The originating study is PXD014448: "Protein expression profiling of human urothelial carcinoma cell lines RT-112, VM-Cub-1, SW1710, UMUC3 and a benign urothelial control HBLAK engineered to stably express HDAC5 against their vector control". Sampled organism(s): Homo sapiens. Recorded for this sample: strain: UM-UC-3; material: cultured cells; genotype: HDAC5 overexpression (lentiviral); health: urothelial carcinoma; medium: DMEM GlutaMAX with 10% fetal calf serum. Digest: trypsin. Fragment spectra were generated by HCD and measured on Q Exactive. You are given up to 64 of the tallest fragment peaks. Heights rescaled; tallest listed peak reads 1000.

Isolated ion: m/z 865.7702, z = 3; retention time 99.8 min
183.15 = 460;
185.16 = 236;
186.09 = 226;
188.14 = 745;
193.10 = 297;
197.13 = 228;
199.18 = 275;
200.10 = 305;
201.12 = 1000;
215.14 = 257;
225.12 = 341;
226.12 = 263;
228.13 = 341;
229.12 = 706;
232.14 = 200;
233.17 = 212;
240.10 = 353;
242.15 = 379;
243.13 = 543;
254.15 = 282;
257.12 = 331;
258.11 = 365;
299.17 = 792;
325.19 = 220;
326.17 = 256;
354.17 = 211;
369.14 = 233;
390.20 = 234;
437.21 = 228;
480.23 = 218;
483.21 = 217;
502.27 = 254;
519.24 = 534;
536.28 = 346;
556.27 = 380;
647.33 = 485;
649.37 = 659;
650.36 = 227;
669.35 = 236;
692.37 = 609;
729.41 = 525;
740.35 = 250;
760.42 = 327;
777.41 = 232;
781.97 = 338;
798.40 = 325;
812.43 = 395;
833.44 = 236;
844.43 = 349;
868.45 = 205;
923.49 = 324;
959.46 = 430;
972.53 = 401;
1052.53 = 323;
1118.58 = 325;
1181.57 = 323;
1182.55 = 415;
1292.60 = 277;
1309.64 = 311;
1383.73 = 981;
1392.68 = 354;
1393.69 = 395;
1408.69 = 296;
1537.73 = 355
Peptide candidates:
1. (cam)-LQQELEFLEVQEEYIKDEQK (prob. 0.45)
2. LQQE(cam)LEFLEVQEEYIKDEQK (prob. 0.15)
The fragments leave the site open.
Observed mass: 2594.289 Da
Fragment assignments under the best match:
ion	m/z
b2	299.17
internal-LEF	390.20
y4	519.24
b4	556.27
y5	647.33
b5	669.35
y6	760.42
b6	798.40
y7	923.49
y8	1052.53
y9	1181.57
y10-NH3	1292.60
y10	1309.64
y11	1408.69
y12	1537.73